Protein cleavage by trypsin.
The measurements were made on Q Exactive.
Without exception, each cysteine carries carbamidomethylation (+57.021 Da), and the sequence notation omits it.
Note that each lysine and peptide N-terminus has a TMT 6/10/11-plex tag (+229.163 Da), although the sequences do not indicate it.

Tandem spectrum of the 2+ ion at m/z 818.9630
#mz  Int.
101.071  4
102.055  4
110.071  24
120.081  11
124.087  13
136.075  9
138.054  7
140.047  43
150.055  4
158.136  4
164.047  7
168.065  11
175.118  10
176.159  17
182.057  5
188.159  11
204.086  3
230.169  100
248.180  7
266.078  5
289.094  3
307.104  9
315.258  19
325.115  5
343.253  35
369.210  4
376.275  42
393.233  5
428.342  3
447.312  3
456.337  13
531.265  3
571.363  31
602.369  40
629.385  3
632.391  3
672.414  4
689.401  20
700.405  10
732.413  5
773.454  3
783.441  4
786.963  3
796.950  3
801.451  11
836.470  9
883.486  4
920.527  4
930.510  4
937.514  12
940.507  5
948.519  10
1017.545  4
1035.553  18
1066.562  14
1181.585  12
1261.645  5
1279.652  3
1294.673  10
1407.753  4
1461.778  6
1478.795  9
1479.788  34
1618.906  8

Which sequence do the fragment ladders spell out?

Since the precursor at m/z 818.9630 has charge 2+, its neutral mass is 1635.911 Da.

For the y series, read from the C-terminus and start from water plus a proton (19.018):
y1 376.275: +357.257 = K(+229.16)
y3 602.369: +226.094 = a mass that would fit E + P
y4 689.401: +87.032 = S
y5 836.470: +147.069 = F
y6 937.514: +101.044 = T
y7 1066.562: +129.048 = E
y8 1181.585: +115.023 = D
y9 1294.673: +113.088 = L/I
From the final y ion to the whole peptide (MH+): 342.25 = L/I with the terminal +229.16

b-ion ladder, read starting at the N-terminus, from a single proton (1.007):
b1 343.253: +342.246 = L/I with the terminal +229.16
b2 456.337: +113.084 = L/I
b3 571.363: +115.026 = D
b4 700.405: +129.042 = E
b5 801.451: +101.046 = T
b6 948.519: +147.068 = F
b7 1035.553: +87.034 = S
b9 1261.645: +226.092 = a mass that would fit E + P
MH+ - H2O - last b ion: 357.26 = K(+229.16)

That gives LLDETFS[226.092]K; these steps do not settle the rest. Any L could be I.

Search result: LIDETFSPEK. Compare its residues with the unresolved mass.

Gap 226.092 -> PE (226.095)
Peptide mass: 1635.913 Da (calculated).

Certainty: 0.99
Peak identities: tag ion at 230.169, y1+ at 376.275, y3+ at 602.369, b1+ at 343.253, b3+ at 571.363, y4+ at 689.401, a1+ at 315.258, b7+ at 1035.553, y7+ at 1066.562, b2+ at 456.337, y8+ at 1181.585, y6+ at 937.514, b5+ at 801.451, F immonium at 120.081, b6+ at 948.519, b4+ at 700.405, y9+ at 1294.673, y5+ at 836.470, b9+ at 1261.645, E immonium at 102.055, b5-H2O+ at 783.441, b7-H2O+ at 1017.545, a6+ at 920.527, b6-H2O+ at 930.510, a4+ at 672.414, a5+ at 773.454, a2+ at 428.342